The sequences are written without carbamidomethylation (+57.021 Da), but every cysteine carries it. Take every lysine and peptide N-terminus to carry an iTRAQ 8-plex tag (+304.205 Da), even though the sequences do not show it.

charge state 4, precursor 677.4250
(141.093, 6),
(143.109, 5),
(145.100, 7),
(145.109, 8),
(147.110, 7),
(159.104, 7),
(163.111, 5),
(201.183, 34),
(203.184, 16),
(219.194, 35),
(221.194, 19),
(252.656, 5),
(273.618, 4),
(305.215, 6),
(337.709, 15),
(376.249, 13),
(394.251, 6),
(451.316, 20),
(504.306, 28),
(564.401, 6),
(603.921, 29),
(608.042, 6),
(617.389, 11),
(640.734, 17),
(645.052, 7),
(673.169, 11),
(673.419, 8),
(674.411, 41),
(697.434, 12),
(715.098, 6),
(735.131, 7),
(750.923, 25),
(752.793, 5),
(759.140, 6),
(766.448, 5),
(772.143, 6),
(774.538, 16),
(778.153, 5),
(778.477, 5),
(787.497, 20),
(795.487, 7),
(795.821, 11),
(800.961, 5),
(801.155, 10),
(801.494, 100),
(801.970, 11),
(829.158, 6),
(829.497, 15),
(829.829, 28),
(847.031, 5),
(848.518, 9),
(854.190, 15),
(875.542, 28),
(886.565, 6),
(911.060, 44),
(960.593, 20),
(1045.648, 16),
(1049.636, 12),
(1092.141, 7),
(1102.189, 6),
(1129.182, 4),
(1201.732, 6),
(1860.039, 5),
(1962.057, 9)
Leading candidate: AQIGIVAGGGRTDKPLLK
ID confidence: 99%
Calculated mass: 2705.6684 Da
Error: +0.9 ppm
Precursor neutral mass: 2705.671 Da
Annotated peaks: 451.316 -> y1+, 564.401 -> y2+, 774.538 -> y4+, 603.921 -> y5++, 847.031 -> y10++, 875.542 -> y11++, 911.060 -> y12++, 960.593 -> y13++, 640.734 -> y13+++, 1045.648 -> y15++, 697.434 -> y15+++, 1102.189 -> y16++, 735.131 -> y16+++, 376.249 -> b1+, 504.306 -> b2+, 617.389 -> b3+, 674.411 -> b4+, 787.497 -> b5+, 886.565 -> b6+, 750.923 -> b13++, 645.052 -> b14+++, 715.098 -> b16+++, 752.793 -> b17+++, 673.169 -> precursor-NH3++++, 305.215 -> cleaved tag, 673.419 -> precursor-NH3++++ isotope

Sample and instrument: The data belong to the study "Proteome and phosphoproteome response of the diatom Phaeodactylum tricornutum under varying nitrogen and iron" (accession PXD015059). The sample analysed here came from Phaeodactylum tricornutum. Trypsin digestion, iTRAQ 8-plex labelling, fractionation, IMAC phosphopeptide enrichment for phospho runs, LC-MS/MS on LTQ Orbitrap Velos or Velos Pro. Recorded for this sample: material: cells; fraction: fraction 1. Which instrument? LTQ Orbitrap Velos.